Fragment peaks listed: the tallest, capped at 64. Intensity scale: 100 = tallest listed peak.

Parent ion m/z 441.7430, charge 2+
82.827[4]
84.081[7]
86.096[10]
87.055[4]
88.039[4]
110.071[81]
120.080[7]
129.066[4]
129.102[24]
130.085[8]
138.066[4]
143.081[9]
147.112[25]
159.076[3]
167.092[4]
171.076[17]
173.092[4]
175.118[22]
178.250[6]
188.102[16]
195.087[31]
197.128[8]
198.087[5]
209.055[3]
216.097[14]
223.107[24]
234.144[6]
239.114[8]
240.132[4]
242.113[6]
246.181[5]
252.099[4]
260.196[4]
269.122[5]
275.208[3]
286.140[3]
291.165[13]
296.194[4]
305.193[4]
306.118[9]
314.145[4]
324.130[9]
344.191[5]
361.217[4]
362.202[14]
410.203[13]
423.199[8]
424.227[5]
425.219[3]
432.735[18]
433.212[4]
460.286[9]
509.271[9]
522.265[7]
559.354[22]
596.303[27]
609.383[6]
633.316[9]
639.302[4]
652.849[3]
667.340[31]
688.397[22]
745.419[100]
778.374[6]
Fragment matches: y1 +R 175.12, y3 +SV 361.22, y4 +V 460.29, y5 +V 559.35, y6 +E 688.40, y7 +G 745.42, b2 +HG 195.09, b3 +E 324.13, b4 +V 423.20, b5 +V 522.27, y3-NH3 344.19, b3-H2O 306.12, a2 167.09, precursor-H2O++ 432.74, internal GEV 286.14, Imm-H 110.07
First choice: HGEVVSVR
Probability correct: 99%
PTMs: none | Chemical formula: C37H63N13O12 | Theoretical neutral mass: 881.4719 Da | Mass error: -0.5 ppm | Intensity explained: 46% | Bond coverage: 6 of 7 | Precursor neutral mass: 881.471 Da | Residues the ladder does not order: S6-V7
Probable co-eluting peptide: NTASFAGSK (2+, m/z 441.72): y1 147.11, b2 216.10, y2 234.14, y3 291.17, y4 362.20, y5 509.27, y6 596.30, y7 667.34

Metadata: Recorded for this sample: organism: Saccharomyces cerevisiae. enzyme=trypsin. These are HCD spectra.